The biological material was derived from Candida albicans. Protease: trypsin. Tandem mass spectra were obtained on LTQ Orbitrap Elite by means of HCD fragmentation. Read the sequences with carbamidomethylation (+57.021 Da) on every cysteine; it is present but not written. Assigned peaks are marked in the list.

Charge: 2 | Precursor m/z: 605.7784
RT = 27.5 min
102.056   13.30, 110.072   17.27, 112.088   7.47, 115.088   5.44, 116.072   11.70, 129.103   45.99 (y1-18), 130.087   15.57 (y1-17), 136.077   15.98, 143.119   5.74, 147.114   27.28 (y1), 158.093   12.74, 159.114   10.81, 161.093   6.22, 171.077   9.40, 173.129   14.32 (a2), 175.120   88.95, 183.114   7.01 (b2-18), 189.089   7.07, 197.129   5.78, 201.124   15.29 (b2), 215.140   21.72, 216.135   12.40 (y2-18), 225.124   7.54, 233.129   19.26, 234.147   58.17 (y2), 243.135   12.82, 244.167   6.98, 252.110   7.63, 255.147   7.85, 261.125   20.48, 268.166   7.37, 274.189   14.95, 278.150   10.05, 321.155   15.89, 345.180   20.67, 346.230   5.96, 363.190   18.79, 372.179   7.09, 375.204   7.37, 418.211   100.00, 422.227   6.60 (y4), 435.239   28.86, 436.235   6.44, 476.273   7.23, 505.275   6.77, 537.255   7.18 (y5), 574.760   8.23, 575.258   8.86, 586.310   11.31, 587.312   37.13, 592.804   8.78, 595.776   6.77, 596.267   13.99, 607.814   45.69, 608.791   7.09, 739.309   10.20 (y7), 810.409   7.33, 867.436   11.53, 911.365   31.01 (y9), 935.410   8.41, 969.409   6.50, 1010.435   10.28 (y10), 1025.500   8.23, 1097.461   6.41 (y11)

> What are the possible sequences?
LSVGDSN[+0.9840]DTSSK, 95%

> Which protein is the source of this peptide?
Small ribosomal subunit protein bS18m (CAALFM_C104370CA, Q59KY7), residues 32 to 43.

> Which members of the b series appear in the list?
b2.

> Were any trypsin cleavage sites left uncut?
Missed cleavages: none.

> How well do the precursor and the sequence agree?
The calculated m/z comes out at 605.7753, for an error of +5.1 ppm.